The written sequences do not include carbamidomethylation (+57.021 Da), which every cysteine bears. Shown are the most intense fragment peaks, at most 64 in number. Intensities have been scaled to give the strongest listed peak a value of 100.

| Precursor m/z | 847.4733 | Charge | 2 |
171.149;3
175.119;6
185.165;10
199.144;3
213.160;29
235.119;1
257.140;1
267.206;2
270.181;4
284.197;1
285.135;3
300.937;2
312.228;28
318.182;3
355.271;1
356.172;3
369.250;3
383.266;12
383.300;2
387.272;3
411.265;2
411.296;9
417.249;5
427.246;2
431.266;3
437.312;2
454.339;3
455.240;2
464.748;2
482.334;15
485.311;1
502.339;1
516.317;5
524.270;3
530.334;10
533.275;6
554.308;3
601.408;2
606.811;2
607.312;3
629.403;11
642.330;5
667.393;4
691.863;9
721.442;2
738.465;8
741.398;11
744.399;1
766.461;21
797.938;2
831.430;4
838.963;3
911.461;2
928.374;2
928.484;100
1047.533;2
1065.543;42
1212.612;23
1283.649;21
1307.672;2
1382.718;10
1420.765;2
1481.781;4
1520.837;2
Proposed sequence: VIVVAFHPSNNELVR
How sure: secure, 99%
Competing matches: nothing close
Formula: C77H124N22O21
Monoisotopic mass: 1692.9311 Da
Error: +0.5 ppm
Backbone bonds with an ion: 13 of 14
Residues the ladder does not order: none
Peak labels:
mz,ion
171.149,int. VV-CO
175.119,y1
185.165,a2
199.144,int. VV
213.160,b2
235.119,int. HP
257.140,int. FH-CO
270.181,int. VVA
285.135,int. FH
312.228,b3
318.182,int. VAF
356.172,int. AFH
383.266,int. IVVA
383.300,a4
387.272,y3
411.296,b4
417.249,int. VVAF
454.339,a5
455.240,int. VAFH
464.748,y8(2+)
482.334,b5
516.317,y4
524.270,y9-H2O(2+)
533.275,y9(2+)
601.408,a6
606.811,y10(2+)
607.312,y10(2+) iso1
629.403,b6
642.330,y11(2+)
691.863,y12(2+)
738.465,a7
741.398,y13(2+)
744.399,y6
766.461,b7
797.938,y14(2+)
831.430,y7
838.963,parent-NH3(2+)
911.461,y8-NH3
928.484,y8
1047.533,y9-H2O
1065.543,y9
1212.612,y10
1283.649,y11
1307.672,b12
1382.718,y12
1420.765,b13
1481.781,y13

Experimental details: Sample details: organism: Botrytis cinerea; strain: B05.10; material: mycelium; genotype: wild type; medium: YEPD; extract: anti-lactyllysine enriched tryptic peptides. For digestion, trypsin was used. Instrument: Q Exactive HF, HCD.